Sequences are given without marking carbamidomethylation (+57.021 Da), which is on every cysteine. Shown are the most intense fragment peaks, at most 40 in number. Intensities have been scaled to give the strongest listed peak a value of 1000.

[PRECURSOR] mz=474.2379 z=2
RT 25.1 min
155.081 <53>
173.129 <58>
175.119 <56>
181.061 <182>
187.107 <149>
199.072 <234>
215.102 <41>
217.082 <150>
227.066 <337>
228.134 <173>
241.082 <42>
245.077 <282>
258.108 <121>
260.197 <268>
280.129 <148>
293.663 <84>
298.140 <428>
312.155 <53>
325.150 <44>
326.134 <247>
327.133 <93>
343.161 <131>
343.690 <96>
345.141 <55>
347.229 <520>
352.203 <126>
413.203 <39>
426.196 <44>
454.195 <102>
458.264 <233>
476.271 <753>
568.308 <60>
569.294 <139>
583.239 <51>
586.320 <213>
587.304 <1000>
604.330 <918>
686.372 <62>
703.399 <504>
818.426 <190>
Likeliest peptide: EDVQESIK
Certainty: near certain
Not ruled out: nothing close
Formula: C39H66N10O17 | Monoisotopic mass: 946.4607 Da | Error: +0.5 ppm | Bonds covered: 6 of 7 | Organism: Aquifex aeolicus | Residues whose order the peaks leave open: I7-K8
What each peak is: y2 (260.197), y3 (347.229), y4 (476.271), y5 (604.330), y6 (703.399), y6(2+) (352.203), y7 (818.426), b2 (245.077), y4-H2O (458.264), y5-H2O (586.320), y5-NH3 (587.304), y5-H2O(2+) (293.663), y6-NH3 (686.372), y6-NH3(2+) (343.690), b2-H2O (227.066), b3-H2O (326.134), b4-H2O (454.195), b5-H2O (583.239), a2 (217.082), internal-DV-CO (187.107), internal-DV (215.102), internal-VQ (228.134), internal-QE (258.108), internal-DVQ (343.161), internal-QES (345.141)

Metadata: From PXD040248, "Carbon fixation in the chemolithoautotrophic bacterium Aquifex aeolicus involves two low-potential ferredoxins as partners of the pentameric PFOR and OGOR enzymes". Taxon: Aquifex aeolicus. Recorded for this sample: strain: VF5; material: cells; medium: SME mineral medium with thiosulfate under H2/CO2; time: late exponential phase; extract: total protein extract (5% SDS), S-Trap digestion. Cleaved with trypsin. The instrument in this experiment was Q Exactive; ions were fragmented by HCD.